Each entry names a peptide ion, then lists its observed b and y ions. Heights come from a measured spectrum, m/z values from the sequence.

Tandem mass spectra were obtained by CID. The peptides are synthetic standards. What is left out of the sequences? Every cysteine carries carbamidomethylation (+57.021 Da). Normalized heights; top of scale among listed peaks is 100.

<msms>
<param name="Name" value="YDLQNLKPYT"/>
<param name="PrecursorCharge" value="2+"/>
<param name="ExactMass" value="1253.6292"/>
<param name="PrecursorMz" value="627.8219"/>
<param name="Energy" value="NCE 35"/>
<m_z>279.098 283.129 311.184 368.205 380.182 392.182 432.235 438.235 486.761 488.777 508.277 520.240 546.290 568.293 621.361 634.283 735.404 747.367 863.462 875.462 972.515 976.546 1135.578</m_z>
<I>8.60 5.38 3.23 2.15 50.54 8.60 2.15 3.23 5.38 13.98 38.72 16.13 15.05 100.00 5.38 2.15 20.43 65.58 19.36 39.79 2.15 5.38 15.05</I>
<annotation>"b2" "y2" "y5++" "y6++" "y3" "b3" "y7++" "b7++" "b8++" "y8++" "y4" "b4" "y9++" "b9++" "y5" "b5" "y6" "b6" "y7" "b7" "b8" "y8" "b9"</annotation>
</msms>

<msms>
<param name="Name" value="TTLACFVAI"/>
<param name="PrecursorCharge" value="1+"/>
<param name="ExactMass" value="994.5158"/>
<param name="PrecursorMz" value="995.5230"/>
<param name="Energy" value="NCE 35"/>
<m_z>387.224 547.254 609.307 680.344 694.323 793.428 864.428</m_z>
<I>1.28 5.13 10.25 8.97 17.94 100.00 79.49</I>
<annotation>"b4" "b5" "y5" "y6" "b6" "y7" "b8"</annotation>
</msms>

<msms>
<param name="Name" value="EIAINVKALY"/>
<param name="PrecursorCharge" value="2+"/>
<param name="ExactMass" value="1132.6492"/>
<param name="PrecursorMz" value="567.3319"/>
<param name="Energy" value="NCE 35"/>
<m_z>182.081 243.134 295.165 314.171 366.202 384.734 410.750 420.253 427.255 446.269 476.795 494.297 502.811 541.298 593.366 640.366 707.409 768.461 820.493 839.499 891.530 952.583</m_z>
<I>56.01 9.00 12.00 13.00 3.00 2.00 11.00 8.00 15.00 18.01 41.99 48.00 3.00 9.00 28.00 14.00 100.00 4.00 22.00 15.00 41.99 83.01</I>
<annotation>"y1" "b2" "y2" "b3" "y3" "b7++" "y7++" "b8++" "b4" "y8++" "b9++" "y4" "y9++" "b5" "y5" "b6" "y6" "b7" "y7" "b8" "y8" "b9"</annotation>
</msms>

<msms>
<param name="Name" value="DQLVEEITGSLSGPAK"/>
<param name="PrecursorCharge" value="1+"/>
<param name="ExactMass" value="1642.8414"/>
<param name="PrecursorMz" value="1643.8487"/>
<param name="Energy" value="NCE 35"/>
<m_z>459.256 572.340 585.288 659.372 714.330 716.394 817.441 827.415 928.462 930.525 985.484 1059.568 1072.516 1185.600 1188.611 1272.632 1287.679 1329.653 1400.763 1497.743 1528.822</m_z>
<I>6.00 17.00 2.00 18.01 12.00 40.99 60.99 17.00 17.00 38.99 9.00 43.99 12.00 3.00 35.01 7.00 16.00 2.00 22.00 3.00 100.00</I>
<annotation>"y5" "y6" "b5" "y7" "b6" "y8" "y9" "b7" "b8" "y10" "b9" "y11" "b10" "b11" "y12" "b12" "y13" "b13" "y14" "b15" "y15"</annotation>
</msms>

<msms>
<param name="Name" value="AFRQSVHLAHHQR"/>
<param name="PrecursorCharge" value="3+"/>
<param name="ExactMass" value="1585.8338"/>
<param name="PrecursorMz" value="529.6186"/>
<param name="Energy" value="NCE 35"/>
<m_z>175.119 220.622 289.151 303.178 324.670 375.214 381.212 413.720 440.236 449.741 470.262 499.276 503.272 505.780 542.792 574.310 577.295 590.305 606.821 642.839 648.332 684.871 689.373 706.868 761.417 826.432 898.475 939.516 1010.553 1147.612</m_z>
<I>7.69 3.08 23.07 12.30 9.23 3.08 21.53 100.00 50.78 23.07 72.31 10.77 9.23 56.93 3.08 13.84 76.90 4.61 3.08 16.92 96.92 3.08 46.14 24.61 38.45 26.15 4.61 7.69 13.84 3.08</I>
<annotation>"y1" "y3++" "y4++" "y2" "y5++" "b3" "y6++" "b7++" "y3" "y7++" "b8++" "y8++" "b4" "b9++" "y9++" "b10++" "y4" "b5" "y10++" "b11++" "y5" "y11++" "b6" "b12++" "y6" "b7" "y7" "b8" "b9" "b10"</annotation>
</msms>

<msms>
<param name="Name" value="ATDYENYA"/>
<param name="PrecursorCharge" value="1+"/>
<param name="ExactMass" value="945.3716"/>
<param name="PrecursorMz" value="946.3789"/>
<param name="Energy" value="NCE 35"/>
<m_z>451.182 496.204 580.225 659.267 694.268 774.294 857.331</m_z>
<I>2.00 3.00 11.00 15.00 17.00 2.00 100.00</I>
<annotation>"b4" "y4" "b5" "y5" "b6" "y6" "b7"</annotation>
</msms>

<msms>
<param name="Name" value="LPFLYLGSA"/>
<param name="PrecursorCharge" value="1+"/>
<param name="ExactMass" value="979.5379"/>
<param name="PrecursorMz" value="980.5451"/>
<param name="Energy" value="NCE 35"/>
<m_z>347.193 358.213 471.297 510.256 623.340 634.360 747.444 770.408 804.465 867.461 891.497</m_z>
<I>2.00 16.00 6.00 9.00 9.00 72.02 100.00 3.00 29.00 6.00 17.00</I>
<annotation>"y4" "b3" "b4" "y5" "y6" "b5" "b6" "y7" "b7" "y8" "b8"</annotation>
</msms>

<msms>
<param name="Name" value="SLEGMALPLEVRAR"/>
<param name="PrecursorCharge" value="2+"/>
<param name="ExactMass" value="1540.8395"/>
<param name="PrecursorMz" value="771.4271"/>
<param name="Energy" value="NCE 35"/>
<m_z>246.156 387.187 402.257 420.756 477.298 501.326 512.817 518.228 578.337 589.265 606.848 630.368 648.853 671.369 684.371 702.349 727.911 743.452 799.402 840.505 912.486 953.589 1024.626 1041.529 1155.667 1212.688 1296.698 1341.731 1367.735</m_z>
<I>2.00 3.00 2.00 11.00 9.00 37.01 6.00 2.00 6.00 8.00 100.00 4.00 2.00 14.00 20.00 6.00 5.00 4.00 3.00 48.00 2.00 10.00 8.00 4.00 2.00 3.00 5.00 2.00 9.00</I>
<annotation>"y2" "b4" "y3" "y7++" "y8++" "y4" "y9++" "b5" "y10++" "b6" "y11++" "y5" "b12++" "y12++" "b13++" "b7" "y13++" "y6" "b8" "y7" "b9" "y8" "y9" "b10" "y10" "y11" "b12" "y12" "b13"</annotation>
</msms>

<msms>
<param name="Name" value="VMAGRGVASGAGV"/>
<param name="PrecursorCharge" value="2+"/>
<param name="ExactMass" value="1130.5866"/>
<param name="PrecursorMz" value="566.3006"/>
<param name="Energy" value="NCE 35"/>
<m_z>175.108 231.116 246.145 302.153 303.166 359.175 371.705 387.217 390.198 415.728 443.732 451.246 461.235 479.250 507.761 515.276 516.766 560.304 572.297 617.325 671.366 742.403 773.426 829.435 830.448 886.456 901.485 957.493 1014.515 1032.526</m_z>
<I>12.00 13.00 8.00 5.00 16.00 1.00 2.00 2.00 52.00 7.00 24.00 38.99 62.99 70.02 72.02 9.00 18.99 10.00 3.00 8.00 100.00 99.02 3.00 49.00 37.99 21.00 77.98 50.00 10.00 3.00</I>
<annotation>"y2" "b2" "y3" "b3" "y4" "b4" "b8++" "y9++" "y5" "y10++" "b10++" "y11++" "y6" "b11++" "b12++" "b5" "y12++" "y7" "b6" "y8" "b7" "b8" "y9" "b9" "y10" "b10" "y11" "b11" "b12" "y12"</annotation>
</msms>

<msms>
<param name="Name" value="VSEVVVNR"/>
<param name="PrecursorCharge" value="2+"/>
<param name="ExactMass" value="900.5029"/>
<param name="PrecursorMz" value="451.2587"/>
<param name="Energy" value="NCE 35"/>
<m_z>175.119 187.108 244.153 289.162 293.687 316.150 358.208 388.230 401.725 415.219 487.299 514.287 586.367 613.356 715.410 727.398 802.442</m_z>
<I>32.50 30.00 7.50 32.50 5.00 27.49 30.00 89.99 22.50 70.02 100.00 47.51 60.01 20.00 57.52 7.50 17.50</I>
<annotation>"y1" "b2" "y4++" "y2" "y5++" "b3" "y6++" "y3" "y7++" "b4" "y4" "b5" "y5" "b6" "y6" "b7" "y7"</annotation>
</msms>

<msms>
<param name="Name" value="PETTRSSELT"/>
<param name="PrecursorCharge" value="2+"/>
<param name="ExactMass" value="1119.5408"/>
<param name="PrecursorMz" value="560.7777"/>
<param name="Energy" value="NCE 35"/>
<m_z>227.103 233.150 328.150 380.185 429.198 444.707 501.249 585.299 672.331 692.357 759.363 793.405 888.406 894.453 1001.490 1023.495</m_z>
<I>9.00 4.00 3.00 2.00 1.00 38.99 100.00 8.00 3.00 2.00 3.00 4.00 30.00 28.00 12.00 3.00</I>
<annotation>"b2" "y2" "b3" "b7++" "b4" "b8++" "b9++" "b5" "b6" "y6" "b7" "y7" "b8" "y8" "b9" "y9"</annotation>
</msms>